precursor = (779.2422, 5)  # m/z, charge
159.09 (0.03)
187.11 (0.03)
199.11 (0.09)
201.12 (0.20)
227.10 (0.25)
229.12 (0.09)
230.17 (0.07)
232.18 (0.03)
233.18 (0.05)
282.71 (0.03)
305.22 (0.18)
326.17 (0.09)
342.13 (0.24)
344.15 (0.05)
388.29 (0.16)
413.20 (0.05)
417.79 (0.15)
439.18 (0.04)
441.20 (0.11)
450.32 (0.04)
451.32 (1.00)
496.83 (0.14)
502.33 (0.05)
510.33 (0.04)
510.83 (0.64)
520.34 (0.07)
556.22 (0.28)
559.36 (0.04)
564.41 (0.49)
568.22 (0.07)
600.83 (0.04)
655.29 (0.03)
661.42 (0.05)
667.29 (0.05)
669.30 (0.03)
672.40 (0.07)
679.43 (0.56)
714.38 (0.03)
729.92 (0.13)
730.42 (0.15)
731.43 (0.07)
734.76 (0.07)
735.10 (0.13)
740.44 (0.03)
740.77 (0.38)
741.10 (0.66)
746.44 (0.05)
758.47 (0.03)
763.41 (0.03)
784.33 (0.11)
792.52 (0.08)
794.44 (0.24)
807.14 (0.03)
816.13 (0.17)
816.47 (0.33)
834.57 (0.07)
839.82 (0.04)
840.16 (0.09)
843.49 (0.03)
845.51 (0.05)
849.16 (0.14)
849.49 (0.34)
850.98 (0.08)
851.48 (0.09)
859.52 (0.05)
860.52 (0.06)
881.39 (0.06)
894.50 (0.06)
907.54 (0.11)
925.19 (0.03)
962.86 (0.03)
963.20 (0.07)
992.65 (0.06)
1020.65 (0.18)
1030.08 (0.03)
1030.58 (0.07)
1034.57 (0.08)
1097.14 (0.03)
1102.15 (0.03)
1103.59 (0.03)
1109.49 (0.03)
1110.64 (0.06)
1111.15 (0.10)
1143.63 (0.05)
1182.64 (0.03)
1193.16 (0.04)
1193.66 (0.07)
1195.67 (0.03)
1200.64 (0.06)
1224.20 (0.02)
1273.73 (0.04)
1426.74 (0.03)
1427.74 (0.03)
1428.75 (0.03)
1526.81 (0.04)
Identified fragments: y1 +K[+304.2071] (451.32), y2 +L (564.41), y2++ (282.71), y3 +D (679.43), y4 +L (792.52), y5 +D (907.54), b2 +[+304.2071]-PK[+304.2071] (834.57), b2++ (417.79), b3 +W (1020.65), b3++ (510.83), b4++ +P (559.36), b6++ +PE (672.40), b7++ +D (729.92), b8++ +E (794.44), b9++ +I (850.98), b10++ +S (894.50), b11++ +K[+304.2071] (1110.64), b11+++ (740.77), b13+++ +PE (816.13), b14+++ +V (849.16), b17+++ +PED (962.86), y3-H2O (661.42), a3 (992.65), internal PE-CO (199.11), internal IS (201.12), internal PE (227.10), internal EV (229.12), internal PEV (326.17), internal PED (342.13), internal EDV (344.15), internal PPED (439.18), internal VPED (441.20), internal SK[+304.2071]-H2O (502.33), internal SK[+304.2071] (520.34), internal PEDVD (556.22), internal PPEDE (568.22), internal PEVPED (667.29), internal SK[+304.2071]PE (746.44), internal K[+304.2071]PEV (758.47), imm. W (159.09), tag ion (305.22), b7++ iso1 (730.42), b11+++ iso1 (741.10), b13+++ iso1 (816.47), b14+++ iso1 (849.49), b9++ iso1 (851.48), b17+++ iso1 (963.20), b11++ iso1 (1111.15)
Matches:
#1 [+304.2071]-PK[+304.2071]WPPEDEISK[+304.2071]PEVPEDVDLDLK[+304.2071]: 0.99
Calculated mass: 3891.1664 Da | Backbone bonds with an ion: 17 of 22 | Taxon: Homo sapiens | Observed mass: 3891.175 Da | Order not shown by the fragments: P1-K2, P5-E6, P12-E13, P15-D17

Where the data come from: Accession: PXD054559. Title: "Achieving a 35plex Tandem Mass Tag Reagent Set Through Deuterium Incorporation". Organism of origin: Homo sapiens. Sample conditions: material: cells. Protease: trypsin. Precursor fragmentation: HCD.